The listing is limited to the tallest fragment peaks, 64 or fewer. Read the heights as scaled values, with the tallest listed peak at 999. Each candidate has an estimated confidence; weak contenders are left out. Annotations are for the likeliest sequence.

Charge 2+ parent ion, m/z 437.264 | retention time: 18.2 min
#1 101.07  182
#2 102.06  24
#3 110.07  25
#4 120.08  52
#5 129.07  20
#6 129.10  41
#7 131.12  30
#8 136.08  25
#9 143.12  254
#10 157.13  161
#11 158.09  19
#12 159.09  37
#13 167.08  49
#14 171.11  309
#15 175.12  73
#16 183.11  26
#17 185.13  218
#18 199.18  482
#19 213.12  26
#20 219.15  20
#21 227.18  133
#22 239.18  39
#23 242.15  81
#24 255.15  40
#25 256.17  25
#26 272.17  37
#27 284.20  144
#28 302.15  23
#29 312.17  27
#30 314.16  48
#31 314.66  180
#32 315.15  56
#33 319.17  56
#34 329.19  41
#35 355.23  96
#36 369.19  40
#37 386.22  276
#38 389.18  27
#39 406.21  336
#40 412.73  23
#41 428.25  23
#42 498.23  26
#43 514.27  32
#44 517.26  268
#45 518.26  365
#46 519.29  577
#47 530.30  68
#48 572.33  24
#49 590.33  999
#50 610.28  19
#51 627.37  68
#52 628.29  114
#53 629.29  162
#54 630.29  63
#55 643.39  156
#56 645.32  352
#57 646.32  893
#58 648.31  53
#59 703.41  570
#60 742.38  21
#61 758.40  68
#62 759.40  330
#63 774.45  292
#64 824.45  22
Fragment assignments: y1+ 175.12 | y3+ 319.17 | y4+ 406.21 | y5+ 519.29 | y6+ 590.33 | y7+ 703.41 | y8+ 774.45 | b2+ 171.11 | b3+ 284.20 | b4+ 355.23 | y1-NH3+ 158.09 | y3-NH3+ 302.15 | y4-NH3+ 389.18 | a2+ 143.12 | p-H2O++ 428.25 | AI-CO internal 157.13 | AI internal 185.13
Ranking:
1. VAIALSGSR, very high, 99%
PTMs: none
Elemental formula: C37H68N12O12
Bonds covered: 7 of 8
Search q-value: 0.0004
Stretches of unproven order: G7-S8

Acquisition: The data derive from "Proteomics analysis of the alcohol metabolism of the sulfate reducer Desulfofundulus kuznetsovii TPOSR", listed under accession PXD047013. Species: Desulfofundulus sp. TPOSR. Sample conditions: strain: TPOSR (DSM 110707); genome: GCF_011393055.1; material: cells; treatment: lactate (20 mM) as electron donor; time: mid-exponential phase. The peptides come from proteins digested with trypsin. Instrument used: Orbitrap Exploris 480. Fragmentation used: HCD.